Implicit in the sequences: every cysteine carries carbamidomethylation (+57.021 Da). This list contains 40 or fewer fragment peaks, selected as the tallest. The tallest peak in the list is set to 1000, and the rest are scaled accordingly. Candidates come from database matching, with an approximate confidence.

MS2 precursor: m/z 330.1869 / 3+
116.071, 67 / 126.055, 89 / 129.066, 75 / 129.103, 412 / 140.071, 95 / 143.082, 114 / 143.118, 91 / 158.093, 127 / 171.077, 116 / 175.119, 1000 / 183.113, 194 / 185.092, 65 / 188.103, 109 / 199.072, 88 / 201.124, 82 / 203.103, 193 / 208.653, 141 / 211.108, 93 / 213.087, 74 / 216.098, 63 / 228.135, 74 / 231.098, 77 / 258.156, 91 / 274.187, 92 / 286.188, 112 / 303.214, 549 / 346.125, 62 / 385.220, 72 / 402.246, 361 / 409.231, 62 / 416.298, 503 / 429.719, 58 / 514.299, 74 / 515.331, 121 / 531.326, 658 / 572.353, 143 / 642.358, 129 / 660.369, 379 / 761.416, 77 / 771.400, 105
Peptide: LNTEDIKR
Confidence: 0.99
Modifications: none
Calculated mass: 987.5349 Da
Mass error: +4.0 ppm
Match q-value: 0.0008
Measured neutral mass: 987.539 Da
Residues whose order the peaks leave open: L1-N2
Annotation: y(1)-NH3 (158.093) | y(1) (175.119) | int NT-CO (188.103) | int TE-CO (203.103) | y(3)^2+ (208.653) | b(2)-NH3 (211.108) | int TE-H2O (213.087) | int NT (216.098) | b(2) (228.135) | int TE (231.098) | y(2)-NH3 (286.188) | y(2) (303.214) | int TED (346.125) | y(3) (416.298) | y(7)-NH3^2+ (429.719) | y(4)-NH3 (514.299) | y(4) (531.326) | y(5)-H2O (642.358) | y(5) (660.369) | y(6) (761.416)

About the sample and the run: In terms of species, the sample is from Mus musculus. Proteomic comparison of isolated lung alveolar type 2 cells from postnatal day 21 mice. Mice carry the surfactant protein C I73T knock-in mutation, with or without AT2-specific Emc3 deletion, and are compared with controls. The aim is to see how Emc3 loss changes the proteome altered by the mutation. Recorded for this sample: strain: C57BL/6J; material: isolated lung alveolar type 2 cells; genotype: wild type (WT/CreERT). Digestion was done with trypsin. The instrument in this experiment was Q Exactive HF; ions were fragmented by HCD.